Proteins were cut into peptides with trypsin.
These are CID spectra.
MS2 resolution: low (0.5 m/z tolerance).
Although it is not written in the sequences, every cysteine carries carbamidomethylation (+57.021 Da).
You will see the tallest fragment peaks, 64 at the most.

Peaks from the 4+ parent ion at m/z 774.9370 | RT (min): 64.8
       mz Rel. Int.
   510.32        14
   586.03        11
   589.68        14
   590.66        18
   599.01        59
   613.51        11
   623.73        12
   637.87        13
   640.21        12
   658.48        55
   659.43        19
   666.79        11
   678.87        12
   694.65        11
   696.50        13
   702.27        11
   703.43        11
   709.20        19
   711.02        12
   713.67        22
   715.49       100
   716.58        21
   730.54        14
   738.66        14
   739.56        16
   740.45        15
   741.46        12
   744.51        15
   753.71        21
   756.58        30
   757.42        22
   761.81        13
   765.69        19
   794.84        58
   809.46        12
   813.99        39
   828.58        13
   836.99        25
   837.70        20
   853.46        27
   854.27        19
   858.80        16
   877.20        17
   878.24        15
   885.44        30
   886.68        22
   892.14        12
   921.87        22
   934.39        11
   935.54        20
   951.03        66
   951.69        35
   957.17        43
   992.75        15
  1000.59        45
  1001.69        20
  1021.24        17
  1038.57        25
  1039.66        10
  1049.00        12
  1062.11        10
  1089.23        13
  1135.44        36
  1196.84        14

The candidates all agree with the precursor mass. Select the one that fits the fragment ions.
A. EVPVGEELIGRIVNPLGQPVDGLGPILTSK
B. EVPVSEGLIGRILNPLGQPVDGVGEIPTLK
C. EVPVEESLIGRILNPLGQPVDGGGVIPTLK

Select A (EVPVGEELIGRIVNPLGQPVDGLGPILTSK). b and y ions matched: 18 for A, 4 for B and 3 for C.

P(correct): 0.99
Fragment annotation: 715.49 = y(7) | 951.03 = b(18)++ | 599.01 = y(12)++ | 658.48 = y(6) | 1000.59 = y(10) | 957.17 = y(28)+++ | 1135.44 = b(22)++ | 853.46 = b(8) or y(17)++ | 716.58 = y(7) 13C | 1001.69 = y(10) 13C | 659.43 = y(6) 13C | 858.80 = b(16)++ | 1196.84 = y(12) | 696.50 = b(13)++ | 828.58 = y(8)